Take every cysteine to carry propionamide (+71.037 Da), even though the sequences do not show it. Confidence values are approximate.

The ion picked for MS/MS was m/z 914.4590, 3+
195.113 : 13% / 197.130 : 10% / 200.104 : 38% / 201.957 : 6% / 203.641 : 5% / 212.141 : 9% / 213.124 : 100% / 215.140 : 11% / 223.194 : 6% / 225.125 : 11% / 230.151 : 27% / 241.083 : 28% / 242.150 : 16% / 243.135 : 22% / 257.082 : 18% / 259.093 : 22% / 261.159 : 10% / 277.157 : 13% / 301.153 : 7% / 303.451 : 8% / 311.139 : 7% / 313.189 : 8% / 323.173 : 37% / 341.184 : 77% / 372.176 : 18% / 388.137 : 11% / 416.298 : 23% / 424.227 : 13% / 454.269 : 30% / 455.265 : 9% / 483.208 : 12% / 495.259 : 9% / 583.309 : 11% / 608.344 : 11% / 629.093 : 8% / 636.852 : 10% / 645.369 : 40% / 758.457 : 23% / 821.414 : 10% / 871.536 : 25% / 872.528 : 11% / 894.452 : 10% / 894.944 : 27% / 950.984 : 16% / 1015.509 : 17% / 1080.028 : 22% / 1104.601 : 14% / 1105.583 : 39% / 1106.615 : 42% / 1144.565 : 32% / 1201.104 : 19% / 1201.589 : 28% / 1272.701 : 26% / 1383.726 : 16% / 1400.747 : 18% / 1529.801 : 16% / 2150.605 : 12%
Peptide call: (+27.99)-IAQLEEELEEEQGNTELINDRLK, 0.80; or other, 0.20
Labelled peaks:
195.113	b_2-H2O
200.104	internal-AQ
213.124	b_2
215.140	internal-LE-CO
225.125	internal-LE-H2O
241.083	internal-EE-H2O
242.150	internal-QL
243.135	internal-LE
259.093	internal-EE
313.189	a_3
323.173	b_3-H2O
341.184	b_3
372.176	internal-LEE
388.137	internal-EEE
416.298	y_3
454.269	b_4
583.309	b_5
608.344	y_10^2
636.852	y_11^2
645.369	y_5
758.457	y_6
821.414	y_14-NH3^2
871.536	y_7
894.452	y_15^2
950.984	y_16^2
1015.509	y_17^2
1080.028	y_18^2
1144.565	y_19^2
1201.104	y_20^2
1272.701	y_11
1383.726	y_12-NH3
1400.747	y_12
1529.801	y_13

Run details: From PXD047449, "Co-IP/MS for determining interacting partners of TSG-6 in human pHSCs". Sample: Homo sapiens. Recorded for this sample: material: primary hepatic stellate cells; treatment: vehicle (PBS); time: 2 h; extract: anti-His tag co-immunoprecipitation. Digestion protease: trypsin. Setup: Orbitrap Fusion, HCD.